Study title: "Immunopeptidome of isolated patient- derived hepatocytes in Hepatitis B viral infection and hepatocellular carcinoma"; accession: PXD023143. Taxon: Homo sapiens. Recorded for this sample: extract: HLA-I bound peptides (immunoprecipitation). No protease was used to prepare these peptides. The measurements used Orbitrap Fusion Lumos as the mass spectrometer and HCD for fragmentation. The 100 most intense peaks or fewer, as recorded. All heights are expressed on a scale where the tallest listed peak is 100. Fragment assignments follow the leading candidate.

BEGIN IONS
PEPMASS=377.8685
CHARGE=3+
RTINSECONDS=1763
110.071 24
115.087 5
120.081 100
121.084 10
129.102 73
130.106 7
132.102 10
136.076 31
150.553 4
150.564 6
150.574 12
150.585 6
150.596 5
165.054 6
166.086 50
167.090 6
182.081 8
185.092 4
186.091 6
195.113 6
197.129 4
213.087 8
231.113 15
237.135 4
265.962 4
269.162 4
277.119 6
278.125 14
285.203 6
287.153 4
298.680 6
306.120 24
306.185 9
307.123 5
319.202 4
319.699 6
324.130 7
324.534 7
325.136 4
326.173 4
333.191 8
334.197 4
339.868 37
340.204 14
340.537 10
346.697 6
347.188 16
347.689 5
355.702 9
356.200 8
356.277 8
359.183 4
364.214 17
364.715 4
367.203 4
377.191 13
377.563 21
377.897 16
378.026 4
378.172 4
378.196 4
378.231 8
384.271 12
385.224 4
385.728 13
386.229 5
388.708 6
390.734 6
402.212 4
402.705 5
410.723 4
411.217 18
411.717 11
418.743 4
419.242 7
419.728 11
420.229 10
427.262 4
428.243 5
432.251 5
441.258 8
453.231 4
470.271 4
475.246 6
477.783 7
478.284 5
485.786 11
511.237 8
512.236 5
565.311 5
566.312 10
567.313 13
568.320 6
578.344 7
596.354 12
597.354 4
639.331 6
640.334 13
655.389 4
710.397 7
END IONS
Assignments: y1+ = 166.086, b2+ = 285.203, b3+ = 384.271, b5+ = 596.354, b5++ = 298.680, b6+ = 710.397, b6++ = 355.702, b7++ = 419.728, y2-NH3+ = 277.119, b5-H2O+ = 578.344, b6-H2O++ = 346.697, b6-NH3++ = 347.188, b7-H2O++ = 410.723, b7-NH3++ = 411.217, b8-NH3++ = 475.246, a3+ = 356.277, imm F = 120.081, imm F 13C = 121.084, y1+ 13C = 167.090, b6-NH3++ 13C = 347.689, b6++ 13C = 356.200, b7-NH3++ 13C = 411.717, b7++ 13C = 420.229, b5+ 13C = 597.354
Leading candidate: RKVPDNQQF
Confidence: confident, 98%
Modifications: none
Chemical formula: C49H78N16O15
Theoretical neutral mass: 1130.5833 Da
From protein: GTP-binding protein 2 (GTPBP2, Q9BX10)
Residues: 162-170
Protein's organism: Homo sapiens
Precursor neutral mass: 1130.584 Da
Residues whose order the peaks leave open: R1-K2, P4-D5